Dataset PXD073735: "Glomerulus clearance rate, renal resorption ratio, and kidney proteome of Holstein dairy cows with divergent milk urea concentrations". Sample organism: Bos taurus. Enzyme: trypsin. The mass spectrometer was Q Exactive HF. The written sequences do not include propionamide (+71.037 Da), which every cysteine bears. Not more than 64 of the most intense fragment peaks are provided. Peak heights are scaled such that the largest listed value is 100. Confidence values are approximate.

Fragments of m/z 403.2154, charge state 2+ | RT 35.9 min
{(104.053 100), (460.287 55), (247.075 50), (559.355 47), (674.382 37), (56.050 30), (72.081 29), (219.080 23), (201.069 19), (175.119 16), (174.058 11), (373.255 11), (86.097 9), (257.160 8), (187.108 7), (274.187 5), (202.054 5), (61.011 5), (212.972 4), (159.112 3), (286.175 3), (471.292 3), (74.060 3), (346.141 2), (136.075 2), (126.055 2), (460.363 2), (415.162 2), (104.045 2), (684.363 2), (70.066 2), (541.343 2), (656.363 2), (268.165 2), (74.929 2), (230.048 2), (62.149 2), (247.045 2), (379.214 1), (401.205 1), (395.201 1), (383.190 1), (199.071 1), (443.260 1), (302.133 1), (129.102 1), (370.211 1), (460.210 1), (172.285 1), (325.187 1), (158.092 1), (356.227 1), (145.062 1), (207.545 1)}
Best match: MDVSVVR
Match confidence: 99%
Competing matches: none
Modified residues: none
Formula: C33H60N10O11S
Share of listed intensity explained: 77%
Backbone bonds with an ion: 6 of 6
Source protein: Cubilin (CUBN, F1MKV7)
Residues: 796-802
Organism: Bos taurus
Measured neutral mass: 804.416 Da
Order not shown by the fragments: none
Ion assignments: 175.119 y1 | 274.187 y2 | 373.255 y3 | 460.287 y4 | 559.355 y5 | 674.382 y6 | 247.075 b2 | 346.141 b3 | 158.092 y1-17 | 257.160 y2-17 | 356.227 y3-17 | 443.260 y4-17 | 541.343 y5-18 | 415.162 b4-18 | 219.080 a2 | 159.112 internal VS-28 | 187.108 internal VS | 268.165 internal VSV-18 | 286.175 internal VSV | 302.133 internal DVS | 401.205 internal DVSV | 72.081 V immonium | 104.053 M immonium